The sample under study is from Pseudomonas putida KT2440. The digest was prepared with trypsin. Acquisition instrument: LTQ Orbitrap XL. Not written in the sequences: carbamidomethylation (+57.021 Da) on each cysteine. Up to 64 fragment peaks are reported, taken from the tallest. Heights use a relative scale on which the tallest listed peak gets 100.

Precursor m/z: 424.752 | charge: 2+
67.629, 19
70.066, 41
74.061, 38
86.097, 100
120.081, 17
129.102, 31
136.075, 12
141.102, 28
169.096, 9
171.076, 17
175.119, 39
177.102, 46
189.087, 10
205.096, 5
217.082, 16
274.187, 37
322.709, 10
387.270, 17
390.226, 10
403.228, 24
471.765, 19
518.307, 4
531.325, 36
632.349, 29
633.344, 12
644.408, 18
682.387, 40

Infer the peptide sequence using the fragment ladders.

The neutral mass is 847.489 Da for the 2+ precursor at m/z 424.752.

y-ion series, C-terminus onward, starting at 19.018 (water plus a proton):
y1 175.119: +156.101 = R
y2 274.187: +99.068 = V
y3 403.228: +129.041 = E
y4 531.325: +128.097 = K
y5 644.408: +113.083 = L/I
Beyond the last y ion, up to the whole peptide (MH+): 204.09 = maybe F + G; order not shown

Sequence with mass gaps: {204.09}LKEVR. Leu and Ile weigh the same, so both are written L.

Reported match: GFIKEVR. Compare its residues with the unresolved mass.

204.09 = GF (calculated 204.090)
Calculated mass 847.492 Da; observed 847.489 Da.

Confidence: 99%
Fragment annotation: immonium L/I 86.097 | immonium F 120.081 | y1+ 175.119 | a2+ 177.102 | b2+ 205.096 | y2+ 274.187 | y5++ 322.709 | y3+ 403.228 | y4+ 531.325 | y5+ 644.408